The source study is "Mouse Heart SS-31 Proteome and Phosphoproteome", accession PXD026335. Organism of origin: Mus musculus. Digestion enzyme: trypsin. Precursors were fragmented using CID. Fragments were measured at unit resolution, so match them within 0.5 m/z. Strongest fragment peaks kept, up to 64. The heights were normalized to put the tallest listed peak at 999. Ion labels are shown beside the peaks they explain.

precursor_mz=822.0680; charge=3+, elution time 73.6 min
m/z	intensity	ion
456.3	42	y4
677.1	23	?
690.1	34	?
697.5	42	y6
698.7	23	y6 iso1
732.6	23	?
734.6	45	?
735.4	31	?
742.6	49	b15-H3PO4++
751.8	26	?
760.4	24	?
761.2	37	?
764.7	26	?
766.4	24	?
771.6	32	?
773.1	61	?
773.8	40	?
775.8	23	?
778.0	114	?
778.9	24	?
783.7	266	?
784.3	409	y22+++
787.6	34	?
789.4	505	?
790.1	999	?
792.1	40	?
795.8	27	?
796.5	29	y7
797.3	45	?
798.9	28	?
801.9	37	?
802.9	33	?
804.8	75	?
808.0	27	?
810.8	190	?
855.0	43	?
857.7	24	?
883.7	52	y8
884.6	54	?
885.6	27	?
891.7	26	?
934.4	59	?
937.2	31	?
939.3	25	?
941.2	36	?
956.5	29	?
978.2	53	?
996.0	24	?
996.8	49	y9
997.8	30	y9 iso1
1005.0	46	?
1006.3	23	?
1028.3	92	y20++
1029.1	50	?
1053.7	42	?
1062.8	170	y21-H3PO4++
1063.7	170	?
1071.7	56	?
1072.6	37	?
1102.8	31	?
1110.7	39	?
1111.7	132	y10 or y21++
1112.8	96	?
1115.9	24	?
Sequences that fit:
  NKS[+79.9663]TSSAMGGSHQDLSVIQPIVK (tentative, 50%)
  NKSTS[+79.9663]SAMGGSHQDLSVIQPIVK (speculative, 25%)
  NKST[+79.9663]SSAMGGSHQDLSVIQPIVK (speculative, 15%)
  NKSTSS[+79.9663]AMGGSHQDLSVIQPIVK (speculative, 10%)
From protein: Rab-3A-interacting protein (Rab3ip, Q68EF0) | Location: 238-260 | Precursor neutral mass: 2463.182 Da